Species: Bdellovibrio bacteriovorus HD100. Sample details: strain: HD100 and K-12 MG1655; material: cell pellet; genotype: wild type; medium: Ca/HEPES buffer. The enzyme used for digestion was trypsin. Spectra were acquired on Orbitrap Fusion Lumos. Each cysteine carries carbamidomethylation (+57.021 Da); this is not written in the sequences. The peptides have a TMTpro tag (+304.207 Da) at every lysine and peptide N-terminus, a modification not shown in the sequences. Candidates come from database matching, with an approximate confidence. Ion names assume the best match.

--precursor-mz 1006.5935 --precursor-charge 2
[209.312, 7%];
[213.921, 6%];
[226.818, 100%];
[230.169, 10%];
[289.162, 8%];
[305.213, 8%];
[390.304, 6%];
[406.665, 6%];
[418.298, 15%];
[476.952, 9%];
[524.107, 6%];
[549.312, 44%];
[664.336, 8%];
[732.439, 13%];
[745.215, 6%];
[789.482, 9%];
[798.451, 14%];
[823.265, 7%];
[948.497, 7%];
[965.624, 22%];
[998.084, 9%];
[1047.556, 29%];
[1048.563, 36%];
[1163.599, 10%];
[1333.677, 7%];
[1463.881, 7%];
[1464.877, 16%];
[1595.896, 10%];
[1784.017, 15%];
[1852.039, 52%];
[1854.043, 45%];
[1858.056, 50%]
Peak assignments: y3 +GGR 289.162, y5 +IF 549.312, y6 +D 664.336, y9 +GQV 948.497, y10 +V 1047.556, b1 +I 418.298, b3 +KD 965.624, b8 1463.881, b8²⁺ 732.439, a1 390.304, precursor-NH3²⁺ 998.084, intact tag 305.213, y10 13C 1048.563
Suggested sequence: IKDVGQVDIFGGR, moderate, 65%; alternatively LKDVGQVDIFGGR, very weak, 35%